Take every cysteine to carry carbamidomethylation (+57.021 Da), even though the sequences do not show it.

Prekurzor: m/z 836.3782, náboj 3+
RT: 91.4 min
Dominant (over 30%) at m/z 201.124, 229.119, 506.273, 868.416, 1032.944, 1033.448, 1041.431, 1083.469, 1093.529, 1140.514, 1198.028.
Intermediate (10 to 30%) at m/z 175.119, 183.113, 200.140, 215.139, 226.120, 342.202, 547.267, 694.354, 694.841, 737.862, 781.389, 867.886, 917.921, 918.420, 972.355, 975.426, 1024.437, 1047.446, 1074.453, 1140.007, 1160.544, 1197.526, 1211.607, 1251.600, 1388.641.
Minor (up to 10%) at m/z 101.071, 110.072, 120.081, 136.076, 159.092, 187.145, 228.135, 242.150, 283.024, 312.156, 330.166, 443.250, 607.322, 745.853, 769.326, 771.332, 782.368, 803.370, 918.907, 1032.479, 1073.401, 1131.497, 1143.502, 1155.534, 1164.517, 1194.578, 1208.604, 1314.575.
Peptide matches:
#1 IDLTDDTEDTHGTPQSSSTPYAR	0.99
PTMs: none
Calculated mass: 2506.1096 Da
Error: +1.3 ppm
Bonds covered: 17 of 22
Source protein: DNA (cytosine-5)-methyltransferase 3B (DNMT3B, Q9UBC3)
Protein's organism: Homo sapiens
Observed mass: 2506.113 Da
Marked peaks:
Q immonium	101.07
H immonium	110.07
Y immonium	136.08
y1	175.12
int. LT-CO	187.15
a2	201.12
int. LT	215.14
int. PQ	226.12
b2	229.12
int. DLT-H2O	312.16
int. DLT	330.17
b3	342.20
b4	443.25
y4	506.27
y10++	547.27
y5	607.32
y6	694.35
y13++	694.84
y7	781.39
y8	868.42
y17++	917.92
y17++ 13C	918.42
y18++	975.43
y19-NH3++	1024.44
y19++	1032.94
y19++ 13C	1033.45
y20-H2O++	1074.45
y20++	1083.47
y10	1093.53
b21++	1131.50
y21++	1140.01
y21++ 13C	1140.51
y11	1194.58
y22++	1197.53
y22++ 13C	1198.03
y12	1251.60
y13	1388.64

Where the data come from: Organism(s): Homo sapiens. The sample: material: cultured cells; method: SILAC triplex (light, medium, heavy), Q Exactive HCD DDA; mixed cell types: embryonic stem cells, embryonic stem cell-derived MSC, bone marrow-derived MSC; extract: chromatin-bound protein fraction; fraction: 1. Fragmentation was carried out by HCD.